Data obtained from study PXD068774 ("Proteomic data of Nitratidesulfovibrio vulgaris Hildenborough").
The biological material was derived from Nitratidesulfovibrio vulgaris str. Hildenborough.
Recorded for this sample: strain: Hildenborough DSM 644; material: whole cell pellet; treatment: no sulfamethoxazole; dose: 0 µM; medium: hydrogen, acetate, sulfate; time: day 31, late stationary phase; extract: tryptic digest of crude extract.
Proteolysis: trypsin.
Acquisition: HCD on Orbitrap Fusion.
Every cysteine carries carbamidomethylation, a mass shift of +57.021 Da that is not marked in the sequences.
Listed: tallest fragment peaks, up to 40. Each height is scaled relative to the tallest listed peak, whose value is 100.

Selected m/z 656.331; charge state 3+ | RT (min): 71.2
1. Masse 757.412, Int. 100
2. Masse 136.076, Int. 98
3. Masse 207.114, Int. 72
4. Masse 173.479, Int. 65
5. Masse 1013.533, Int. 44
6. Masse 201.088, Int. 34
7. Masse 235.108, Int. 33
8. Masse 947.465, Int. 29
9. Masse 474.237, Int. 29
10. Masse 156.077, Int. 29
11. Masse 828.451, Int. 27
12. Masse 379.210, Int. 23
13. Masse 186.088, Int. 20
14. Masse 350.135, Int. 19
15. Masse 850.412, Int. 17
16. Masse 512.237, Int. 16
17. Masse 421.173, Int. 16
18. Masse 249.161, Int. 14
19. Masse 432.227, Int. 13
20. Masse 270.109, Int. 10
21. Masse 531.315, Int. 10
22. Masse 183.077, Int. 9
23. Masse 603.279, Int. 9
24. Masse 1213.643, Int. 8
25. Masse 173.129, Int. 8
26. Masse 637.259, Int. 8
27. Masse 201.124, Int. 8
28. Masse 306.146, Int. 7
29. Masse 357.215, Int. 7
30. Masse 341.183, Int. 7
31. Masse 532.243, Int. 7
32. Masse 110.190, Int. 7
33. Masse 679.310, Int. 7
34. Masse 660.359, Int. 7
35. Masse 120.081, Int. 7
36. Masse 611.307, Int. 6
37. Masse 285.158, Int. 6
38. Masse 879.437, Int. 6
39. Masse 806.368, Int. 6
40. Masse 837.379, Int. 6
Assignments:
  531.32 y5
  660.36 y6
  757.41 y7
  379.21 y7++
  828.45 y8
  1013.53 y10
  1213.64 y12
  235.11 b2
  306.15 b3
  421.17 b4
  357.22 y3-H2O
  637.26 b6-H2O
  837.38 b8-H2O
  207.11 a2
  173.13 int. VT-CO
  186.09 int. GQ
  201.12 int. VT
  285.16 int. VGQ
  350.14 int. ADY
  512.24 int. PEGVE
  611.31 int. PEGVEV
  120.08 imm. F
  136.08 imm. Y
Assignment: SFADYAVTVGQAPEGVEVK
Certainty: 99%
Calculated monoisotopic mass: 1965.9684 Da
Intensity explained: 65%
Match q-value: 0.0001
From protein: CRISPR-associated protein, TM1801 family (DVUA0132, Q72WF7)
Neutral mass: 1965.971 Da
Residues whose order the peaks leave open: S1-F2, Y5-V7, T8-V9, G10-Q11, G15-K19